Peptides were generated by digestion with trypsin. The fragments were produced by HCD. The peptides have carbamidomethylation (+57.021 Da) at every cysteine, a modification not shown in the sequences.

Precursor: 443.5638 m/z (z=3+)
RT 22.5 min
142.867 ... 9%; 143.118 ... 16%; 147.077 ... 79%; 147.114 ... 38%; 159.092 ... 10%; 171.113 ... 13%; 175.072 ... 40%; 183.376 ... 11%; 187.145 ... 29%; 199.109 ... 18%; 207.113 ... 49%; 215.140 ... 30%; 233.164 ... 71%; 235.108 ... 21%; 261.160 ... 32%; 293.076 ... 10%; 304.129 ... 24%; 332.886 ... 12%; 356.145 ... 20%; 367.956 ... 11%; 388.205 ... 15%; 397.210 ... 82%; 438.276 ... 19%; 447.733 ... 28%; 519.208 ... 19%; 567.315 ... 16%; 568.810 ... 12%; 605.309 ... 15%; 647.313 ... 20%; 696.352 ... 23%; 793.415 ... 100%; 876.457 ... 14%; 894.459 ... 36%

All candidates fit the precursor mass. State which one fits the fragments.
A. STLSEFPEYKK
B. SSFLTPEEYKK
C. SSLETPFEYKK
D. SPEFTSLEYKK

The answer is B.

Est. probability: 99%
Ions assigned: 147.077 a2+ | 147.114 y1+ | 171.113 internal TP-CO | 175.072 b2+ | 187.145 internal LT-CO | 199.109 internal TP | 207.113 internal SF-CO | 215.140 internal LT | 233.164 internal FL-CO | 235.108 internal SF | 261.160 internal FL | 304.129 b3-H2O+ | 356.145 internal PEE | 388.205 y6-H2O++ | 397.210 y6++ | 438.276 y3+ | 447.733 y7++ | 519.208 internal PEEY | 567.315 y4+ | 568.810 y9-H2O++ | 696.352 y5+ | 793.415 y6+ | 876.457 y7-H2O+ | 894.459 y7+